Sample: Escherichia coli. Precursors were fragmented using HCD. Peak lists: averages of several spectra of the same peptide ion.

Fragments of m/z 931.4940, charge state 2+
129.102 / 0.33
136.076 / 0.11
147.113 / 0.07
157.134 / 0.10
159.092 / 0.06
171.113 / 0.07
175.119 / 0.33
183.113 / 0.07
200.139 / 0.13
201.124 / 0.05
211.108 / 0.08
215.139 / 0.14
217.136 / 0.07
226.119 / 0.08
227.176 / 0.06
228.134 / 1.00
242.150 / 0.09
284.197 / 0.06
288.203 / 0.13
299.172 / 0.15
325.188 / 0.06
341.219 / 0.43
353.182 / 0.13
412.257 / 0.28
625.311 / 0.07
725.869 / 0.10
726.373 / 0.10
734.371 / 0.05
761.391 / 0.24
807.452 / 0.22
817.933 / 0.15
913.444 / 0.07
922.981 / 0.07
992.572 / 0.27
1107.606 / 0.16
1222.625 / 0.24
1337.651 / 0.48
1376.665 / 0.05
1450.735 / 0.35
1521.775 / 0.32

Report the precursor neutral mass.
With 1.00728 as the proton mass, (m/z − 1.00728) × 2 = 1860.973 Da.

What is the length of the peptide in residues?
Peptide length = 16 residues.

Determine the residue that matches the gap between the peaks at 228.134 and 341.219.
The spacing comes out at 113.085. That corresponds to leucine or isoleucine (L/I), residue mass 113.084.

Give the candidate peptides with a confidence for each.
LNIALDDDGKSFWVLR
Confidence: high, 99%

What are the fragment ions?
175.119 = y1, 288.203 = y2, 807.452 = y6, 992.572 = y8, 1107.606 = y9, 1222.625 = y10, 1337.651 = y11, 1450.735 = y12, 725.869 = y12++, 1521.775 = y13, 761.391 = y13++, 817.933 = y14++, 228.134 = b2, 341.219 = b3, 412.257 = b4, 211.108 = b2-NH3, 200.139 = a2, 922.981 = parent-NH3++, 299.172 = internal NIA, 159.092 = imm W, 726.373 = y12++ 13C

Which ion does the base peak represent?
m/z 228.134 is assigned as b2, that is, the first 2 residues (LN), charge 1+.

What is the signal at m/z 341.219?
The annotation at m/z 341.219 is b3, which stands for the first 3 residues (LNI), charge 1+.

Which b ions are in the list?
b2, b3 and b4.

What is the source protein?
tRNA uridine(34) hydroxylase (trhO, P24188), residues 95 to 110.